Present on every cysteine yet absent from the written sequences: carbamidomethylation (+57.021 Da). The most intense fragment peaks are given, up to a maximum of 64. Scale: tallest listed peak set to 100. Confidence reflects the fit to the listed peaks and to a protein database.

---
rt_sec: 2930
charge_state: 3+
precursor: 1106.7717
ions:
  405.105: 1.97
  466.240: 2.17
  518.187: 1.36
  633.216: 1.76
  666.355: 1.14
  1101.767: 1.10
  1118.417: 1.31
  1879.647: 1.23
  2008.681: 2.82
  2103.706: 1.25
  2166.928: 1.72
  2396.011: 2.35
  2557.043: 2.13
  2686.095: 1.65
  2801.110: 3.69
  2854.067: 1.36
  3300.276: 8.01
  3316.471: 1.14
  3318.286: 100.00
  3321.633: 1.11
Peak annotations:
b3+ 405.105
y4+ 466.240
b4+ 518.187
b5+ 633.216
y6+ 666.355
b16+ 1879.647
b17+ 2008.681
y19+ 2166.928
y22+ 2557.043
y23+ 2686.095
y24+ 2801.110
p+ 3318.286
Interpretation: CEDIDECETSTHNCGAELECQNTVGSFR - 90%
PTMs: only the fixed ones
Formula: C129H200N40O55S4
Theoretical neutral mass: 3317.2966 Da
Precursor error: -1.0 ppm
Intensity explained: 87%
Protein match: Fibulin-1 (fbln1, A0A6P6JCM0)
Measured neutral mass: 3317.293 Da
Order not shown by the fragments: C1-D3, C7-T9, S10-A16, L18-N22, T23-V24, G25-R28

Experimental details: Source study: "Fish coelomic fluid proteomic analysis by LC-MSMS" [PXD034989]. Proteolysis: trypsin. Spectra were acquired on timsTOF Pro.